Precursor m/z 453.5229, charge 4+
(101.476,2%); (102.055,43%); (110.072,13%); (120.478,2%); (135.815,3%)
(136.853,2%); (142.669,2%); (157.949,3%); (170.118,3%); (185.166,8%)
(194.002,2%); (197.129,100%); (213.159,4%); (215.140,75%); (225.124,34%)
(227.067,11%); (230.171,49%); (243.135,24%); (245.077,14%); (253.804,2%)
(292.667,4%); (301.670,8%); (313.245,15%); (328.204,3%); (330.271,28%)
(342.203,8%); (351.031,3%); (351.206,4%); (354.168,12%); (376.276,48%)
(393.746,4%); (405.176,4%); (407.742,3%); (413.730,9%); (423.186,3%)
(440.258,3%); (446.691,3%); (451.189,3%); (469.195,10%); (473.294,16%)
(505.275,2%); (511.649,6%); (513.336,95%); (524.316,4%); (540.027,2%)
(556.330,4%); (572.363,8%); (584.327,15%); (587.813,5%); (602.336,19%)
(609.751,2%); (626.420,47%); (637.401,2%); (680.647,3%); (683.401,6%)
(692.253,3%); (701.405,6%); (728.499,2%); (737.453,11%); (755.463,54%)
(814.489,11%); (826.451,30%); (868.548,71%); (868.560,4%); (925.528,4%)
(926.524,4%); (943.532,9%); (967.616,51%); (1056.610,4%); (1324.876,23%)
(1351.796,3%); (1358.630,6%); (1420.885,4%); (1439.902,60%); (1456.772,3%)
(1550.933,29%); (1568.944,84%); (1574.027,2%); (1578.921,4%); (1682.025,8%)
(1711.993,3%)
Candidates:
  ELEDK[TMT6plex]VIELHK[TMT6plex]: 0.99
Mods: a TMT 6/10/11-plex tag on K5 and a TMT 6/10/11-plex tag on K11 | Molecular formula: C76[13C]8H141N17[15N]2O24 | Neutral mass: 1810.062 Da
Ion assignments:
- 102.055: a1
- 110.072: H immonium
- 185.166: internal-VI-CO
- 213.159: internal-VI
- 215.140: a2
- 225.124: b2-H2O
- 227.067: internal-ED-H2O
- 230.171: intact tag
- 243.135: b2
- 245.077: internal-ED
- 342.203: internal-VIE
- 354.168: b3-H2O
- 376.276: y1
- 413.730: b5-H2O 2+
- 469.195: b4-H2O
- 473.294: internal-DK[TMT6plex]
- 513.336: y2
- 572.363: internal-DK[TMT6plex]V
- 584.327: b8-H2O 2+
- 602.336: internal-EDK[TMT6plex]
- 626.420: y3
- 701.405: internal-EDK[TMT6plex]V
- 737.453: y4-H2O
- 755.463: y4
- 826.451: b5-H2O
- 868.548: y5
- 925.528: b6-H2O
- 926.524: b6-H2O isotope
- 943.532: b6
- 967.616: y6
- 1056.610: b7
- 1324.876: y7
- 1439.902: y8
- 1550.933: y9-H2O
- 1568.944: y9
- 1682.025: y10

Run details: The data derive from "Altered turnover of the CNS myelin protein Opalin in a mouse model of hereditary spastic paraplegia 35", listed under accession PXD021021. organism=Mus musculus. Recorded for this sample: material: brain myelin; mixed conditions: wild type and FA2H knockout at 6, 13 and 17 months. For digestion, trypsin was used. Data acquired on LTQ Orbitrap Velos. Fragments with a clear isotope pattern were recalculated as singly charged ions.